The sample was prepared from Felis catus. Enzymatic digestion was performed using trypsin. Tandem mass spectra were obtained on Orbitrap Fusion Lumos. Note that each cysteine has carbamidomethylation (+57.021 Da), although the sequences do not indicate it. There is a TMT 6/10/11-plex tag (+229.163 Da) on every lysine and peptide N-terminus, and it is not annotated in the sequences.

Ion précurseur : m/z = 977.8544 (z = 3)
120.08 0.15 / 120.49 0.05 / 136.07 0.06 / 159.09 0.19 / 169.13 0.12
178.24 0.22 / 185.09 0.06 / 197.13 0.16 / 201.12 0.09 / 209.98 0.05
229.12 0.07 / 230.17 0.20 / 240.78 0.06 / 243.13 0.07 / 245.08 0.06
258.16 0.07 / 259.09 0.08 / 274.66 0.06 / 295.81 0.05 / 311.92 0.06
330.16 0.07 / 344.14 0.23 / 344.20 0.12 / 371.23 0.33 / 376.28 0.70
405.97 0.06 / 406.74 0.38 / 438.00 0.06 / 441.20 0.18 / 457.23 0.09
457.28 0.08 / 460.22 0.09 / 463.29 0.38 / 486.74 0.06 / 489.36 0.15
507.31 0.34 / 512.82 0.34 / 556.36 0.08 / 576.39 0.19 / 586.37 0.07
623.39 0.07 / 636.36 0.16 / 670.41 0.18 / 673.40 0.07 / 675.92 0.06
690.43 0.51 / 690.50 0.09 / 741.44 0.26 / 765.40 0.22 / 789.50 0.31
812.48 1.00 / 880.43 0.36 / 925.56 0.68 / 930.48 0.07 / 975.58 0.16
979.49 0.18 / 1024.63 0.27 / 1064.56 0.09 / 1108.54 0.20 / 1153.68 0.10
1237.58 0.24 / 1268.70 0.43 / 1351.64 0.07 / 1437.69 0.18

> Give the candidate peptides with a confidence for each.
VNLNAALVEDIISLEEVDEEMK, 90%

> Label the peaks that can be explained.
201.12  int. IS
229.12  int. VE
230.17  whole tag
243.13  int. LE
245.08  int. ED
259.09  int. EE
330.16  int. SLE
344.14  int. VED
376.28  y1
457.23  int. LVED
507.31  y2
556.36  b3
636.36  y3
670.41  b4
741.44  b5
765.40  y4
812.48  b6
880.43  y5
925.56  b7
979.49  y6
1024.63  b8
1108.54  y7
1153.68  b9
1237.58  y8
1268.70  b10
1437.69  y10

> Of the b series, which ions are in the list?
b3, b4, b5, b6, b7, b8, b9 and b10.